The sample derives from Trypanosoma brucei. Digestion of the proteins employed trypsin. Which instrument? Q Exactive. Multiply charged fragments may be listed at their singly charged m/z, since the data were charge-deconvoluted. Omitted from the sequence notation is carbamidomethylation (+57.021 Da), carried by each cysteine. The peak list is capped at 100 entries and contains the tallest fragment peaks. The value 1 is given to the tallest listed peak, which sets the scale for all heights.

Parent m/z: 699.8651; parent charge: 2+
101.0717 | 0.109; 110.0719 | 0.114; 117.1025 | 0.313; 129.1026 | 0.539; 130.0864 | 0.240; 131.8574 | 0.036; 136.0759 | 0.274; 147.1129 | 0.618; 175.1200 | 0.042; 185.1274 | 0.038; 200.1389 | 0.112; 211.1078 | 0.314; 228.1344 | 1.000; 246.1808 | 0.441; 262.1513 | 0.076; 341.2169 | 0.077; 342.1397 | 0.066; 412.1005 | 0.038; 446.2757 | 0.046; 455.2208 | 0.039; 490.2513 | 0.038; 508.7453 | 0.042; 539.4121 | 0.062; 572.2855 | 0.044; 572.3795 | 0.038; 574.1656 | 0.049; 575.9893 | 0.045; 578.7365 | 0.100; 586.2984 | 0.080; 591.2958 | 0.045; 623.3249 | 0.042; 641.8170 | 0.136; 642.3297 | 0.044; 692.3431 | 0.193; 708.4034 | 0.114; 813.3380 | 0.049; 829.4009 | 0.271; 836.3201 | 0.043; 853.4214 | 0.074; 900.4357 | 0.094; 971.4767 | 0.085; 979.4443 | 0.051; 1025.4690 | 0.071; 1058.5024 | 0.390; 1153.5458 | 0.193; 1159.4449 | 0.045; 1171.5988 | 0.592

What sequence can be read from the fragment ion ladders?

From precursor m/z 699.8651 and charge 2+, the neutral mass comes to 1397.716 Da.

y ions, from the C-terminus, starting at water plus a proton (19.018):
y1 147.1129: +128.0951 = K
y2 246.1808: +99.0679 = V
y4 490.2513: +244.0705 = maybe D + E, or M(+15.99) + P; order not shown
y5 591.2958: +101.0445 = T
y6 692.3431: +101.0473 = T
y7 829.4009: +137.0578 = H
y8 900.4357: +71.0348 = A
y9 971.4767: +71.0410 = A
y10 1058.5024: +87.0257 = S
y11 1171.5988: +113.0964 = L/I
Subtract the last y ion from the whole peptide (MH+): 227.12 = maybe A + R, or L/I + N, or Q + V; order not shown

b series, read from the N-terminus, beginning at a proton (1.007):
b2 228.1344: +227.1271 = maybe A + R, or L/I + N, or Q + V; order not shown
b3 341.2169: +113.0825 = L/I
b 1153.5458: +812.3289 = a gap of unknown composition
MH+ - H2O - last b ion: 227.17 = maybe K + V; order not shown

Sequence with mass gaps: [227.1271]LSAAHTT[244.0705]VK. Read L as L or I.

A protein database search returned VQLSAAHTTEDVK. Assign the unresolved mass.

VQ weighs 227.127, for the gap of 227.1271.
ED weighs 244.070, for the gap of 244.0705.
Its calculated mass is 1397.715 Da, and the precursor gives 1397.716.

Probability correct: 99%
Explained peaks: {"y1": 147.1129, "y2": 246.1808, "y4": 490.2513, "y5": 591.2958, "y6": 692.3431, "y7": 829.4009, "y8": 900.4357, "y9": 971.4767, "y10": 1058.5024, "y11": 1171.5988, "y11^2+": 586.2984, "b2": 228.1344, "b3": 341.2169, "b11": 1153.5458, "y1-H2O": 129.1026, "y1-NH3": 130.0864, "y12-NH3^2+": 641.8170, "b2-NH3": 211.1078, "a2": 200.1389, "imm. Q": 101.0717, "imm. H": 110.0719}